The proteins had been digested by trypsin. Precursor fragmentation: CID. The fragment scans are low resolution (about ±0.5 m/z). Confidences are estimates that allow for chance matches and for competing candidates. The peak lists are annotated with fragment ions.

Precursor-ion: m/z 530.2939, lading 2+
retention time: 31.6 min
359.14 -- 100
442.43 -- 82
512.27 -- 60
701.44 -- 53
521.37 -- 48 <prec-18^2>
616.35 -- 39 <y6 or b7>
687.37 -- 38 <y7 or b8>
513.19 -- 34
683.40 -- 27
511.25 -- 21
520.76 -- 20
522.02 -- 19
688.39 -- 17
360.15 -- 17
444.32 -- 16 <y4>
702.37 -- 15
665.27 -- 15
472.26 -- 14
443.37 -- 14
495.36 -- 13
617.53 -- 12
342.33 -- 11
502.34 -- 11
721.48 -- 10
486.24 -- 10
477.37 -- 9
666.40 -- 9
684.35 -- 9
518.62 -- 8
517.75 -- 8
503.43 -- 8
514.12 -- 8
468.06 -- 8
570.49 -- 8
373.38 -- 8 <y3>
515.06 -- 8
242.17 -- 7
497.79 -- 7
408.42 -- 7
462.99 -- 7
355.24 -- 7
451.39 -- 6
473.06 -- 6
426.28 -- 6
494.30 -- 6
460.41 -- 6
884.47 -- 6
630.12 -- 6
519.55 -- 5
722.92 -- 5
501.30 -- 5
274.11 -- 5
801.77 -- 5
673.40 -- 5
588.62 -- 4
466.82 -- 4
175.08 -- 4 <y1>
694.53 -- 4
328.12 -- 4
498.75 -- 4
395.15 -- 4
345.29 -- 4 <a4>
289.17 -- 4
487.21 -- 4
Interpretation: TEAAAATAVVR (secure)
PTMs: none; Formula: C44H78N14O16; Calculated mass: 1058.5720 Da; Error: +1.2 ppm; Explained intensity: 16%; Cleavages seen: 3 of 10; Precursor neutral mass: 1058.573 Da; Termini: one end was not made by the enzyme